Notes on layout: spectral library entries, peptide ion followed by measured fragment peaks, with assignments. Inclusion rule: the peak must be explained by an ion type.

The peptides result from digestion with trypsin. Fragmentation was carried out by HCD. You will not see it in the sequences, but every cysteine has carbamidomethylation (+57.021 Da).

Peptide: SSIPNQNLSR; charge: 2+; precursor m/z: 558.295
101.071 36 [imm Q]
157.061 33 [b2-18]
175.072 57 [b2]
175.119 211 [y1]
211.144 25 [internal IP]
212.103 65 [internal PN]
262.150 41 [y2]
270.146 105 [b3-18]
340.164 28 [internal PNQ]
375.241 27 [y3]
406.208 76 [y7-17^2]
414.719 548 [y7^2]
454.207 29 [internal PNQN]
471.265 30 [y8^2]
489.283 53 [y4]
600.315 22 [y5-17]
617.333 130 [y5]
731.379 201 [y6]
811.398 40 [y7-17]
828.431 1000 [y7]
Confidence: 99%

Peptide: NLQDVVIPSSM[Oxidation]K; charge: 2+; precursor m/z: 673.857
101.071 402 [imm Q]
129.102 220 [y1-18]
147.113 167 [y1]
200.139 666 [a2]
228.134 273 [b2]
356.194 214 [b3]
471.220 129 [b4]
501.267 441 [y5-64]
565.265 1000 [y5]
678.349 242 [y6]
713.419 165 [y7-64]
777.414 282 [y7]
858.478 325 [y8-18]
927.509 125 [y9-64]
Confidence: 99%